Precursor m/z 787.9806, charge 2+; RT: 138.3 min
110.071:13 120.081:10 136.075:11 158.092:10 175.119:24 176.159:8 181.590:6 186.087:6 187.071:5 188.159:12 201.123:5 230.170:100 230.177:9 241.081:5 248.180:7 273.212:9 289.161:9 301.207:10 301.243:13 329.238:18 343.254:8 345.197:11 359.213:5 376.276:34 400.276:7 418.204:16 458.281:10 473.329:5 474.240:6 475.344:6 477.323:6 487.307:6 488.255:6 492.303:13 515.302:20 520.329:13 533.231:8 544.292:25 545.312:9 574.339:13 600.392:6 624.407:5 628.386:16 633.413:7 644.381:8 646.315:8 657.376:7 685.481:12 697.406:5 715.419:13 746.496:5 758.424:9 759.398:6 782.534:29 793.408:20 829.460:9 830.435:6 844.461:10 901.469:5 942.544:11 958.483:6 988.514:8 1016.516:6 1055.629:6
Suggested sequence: (tmt)-AQDLTALLGSK(tmt)
Certainty: 0.99
Runners-up: nothing close
Molecular formula: C64[13C]8H125N15[15N]2O21
Precursor mass error: +1.4 ppm
Explained intensity: 33%
Backbone bonds with an ion: 8 of 10
Source protein: Caspase recruitment domain family, member 9 (CARD9, A0A0B8RW14)
Position in protein: 130-140
Neutral mass: 1573.947 Da
Peak labels:
110.071 13 ?
120.081 10 ?
136.075 11 ?
158.092 10 ?
175.119 24 ?
176.159 8 ?
181.590 6 ?
186.087 6 ?
187.071 5 ?
188.159 12 ?
201.123 5 ?
230.170 100 tag ion
230.177 9 ?
241.081 5 ?
248.180 7 ?
273.212 9 a1+
289.161 9 ?
301.207 10 b1+
301.243 13 ?
329.238 18 ?
343.254 8 ?
345.197 11 ?
359.213 5 ?
376.276 34 y1+
400.276 7 ?
418.204 16 ?
458.281 10 ?
473.329 5 ?
474.240 6 ?
475.344 6 ?
477.323 6 ?
487.307 6 ?
488.255 6 ?
492.303 13 ?
515.302 20 ?
520.329 13 y3+
533.231 8 ?
544.292 25 b3+
545.312 9 ?
574.339 13 ?
600.392 6 ?
624.407 5 ?
628.386 16 ?
633.413 7 y4+
644.381 8 ?
646.315 8 ?
657.376 7 b4+
685.481 12 ?
697.406 5 ?
715.419 13 ?
746.496 5 y5+
758.424 9 b5+
759.398 6 ?
782.534 29 ?
793.408 20 ?
829.460 9 b6+
830.435 6 ?
844.461 10 ?
901.469 5 ?
942.544 11 b7+
958.483 6 ?
988.514 8 ?
1016.516 6 ?
1055.629 6 b8+

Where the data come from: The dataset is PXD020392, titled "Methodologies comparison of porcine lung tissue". Organism of origin: Sus scrofa domesticus. The sample: material: lung tissue; tmt mix: control and hydrogen sulfide inhalation lung samples; fraction: fraction 4. Digestion enzyme: trypsin. Setup: Orbitrap Fusion Lumos, HCD.